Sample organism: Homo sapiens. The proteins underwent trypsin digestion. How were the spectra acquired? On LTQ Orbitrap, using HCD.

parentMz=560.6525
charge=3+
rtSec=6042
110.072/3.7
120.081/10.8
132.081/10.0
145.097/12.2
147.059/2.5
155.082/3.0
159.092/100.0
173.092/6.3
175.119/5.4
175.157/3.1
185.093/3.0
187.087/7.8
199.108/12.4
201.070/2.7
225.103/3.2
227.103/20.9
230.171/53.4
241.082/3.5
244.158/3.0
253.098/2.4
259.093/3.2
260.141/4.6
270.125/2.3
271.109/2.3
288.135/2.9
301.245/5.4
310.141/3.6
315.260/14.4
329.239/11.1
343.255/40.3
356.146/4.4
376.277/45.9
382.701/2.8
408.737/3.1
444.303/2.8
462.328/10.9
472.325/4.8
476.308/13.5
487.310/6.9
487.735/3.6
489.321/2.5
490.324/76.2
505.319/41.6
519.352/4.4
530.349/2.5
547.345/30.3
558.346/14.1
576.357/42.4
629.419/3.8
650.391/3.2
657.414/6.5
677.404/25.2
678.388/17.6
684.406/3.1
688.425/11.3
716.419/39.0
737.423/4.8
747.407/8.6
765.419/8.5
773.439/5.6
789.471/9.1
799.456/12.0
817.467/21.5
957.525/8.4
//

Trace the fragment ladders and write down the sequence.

Converting the precursor at m/z 560.6525 (3+) to neutral mass gives 1678.936 Da.

The y ions, taken from the C-terminus, build up from water plus a proton (19.018):
y1 376.277: +357.259 = K(+229.16)
y2 505.319: +129.042 = E
y3 576.357: +71.038 = A
y4 677.404: +101.047 = T
From the final y ion to the whole peptide (MH+): 1002.54 = a stretch of undetermined residues

Reading from the N-terminal end, the b series starts at a proton (1.007):
b1 343.255: +342.248 = L/I with the terminal +229.16
b2 490.324: +147.069 = F
b4 716.419: +226.095 = possibly E + P
b5 817.467: +101.048 = T

From b 817.467, y 677.404 and the neutral mass: 186.08 = W

So far the sequence reads (tmt)-LF{226.095}TWTAEK(tmt), with masses in place of the unread parts. Any L could be I.

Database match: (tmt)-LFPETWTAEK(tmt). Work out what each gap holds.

PE accounts for the 226.095 gap (calc. 226.095).
Peptide mass: 1678.934 Da (calculated).

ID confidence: confident, 99%
Fragment assignments: 120.081 F immonium, 145.097 int(TA-CO), 155.082 int(TA-H2O), 159.092 W immonium, 173.092 int(TA), 199.108 int(PE-CO), 227.103 int(PE), 230.171 intact tag, 244.158 y2-H2O(2+), 260.141 int(TW-CO), 270.125 int(TW-H2O), 288.135 int(TW), 315.260 a1, 343.255 b1, 376.277 y1, 462.328 a2, 487.310 y2-H2O, 490.324 b2, 505.319 y2, 558.346 y3-H2O, 576.357 y3, 677.404 y4, 688.425 a4, 716.419 b4, 789.471 a5, 799.456 b5-H2O, 817.467 b5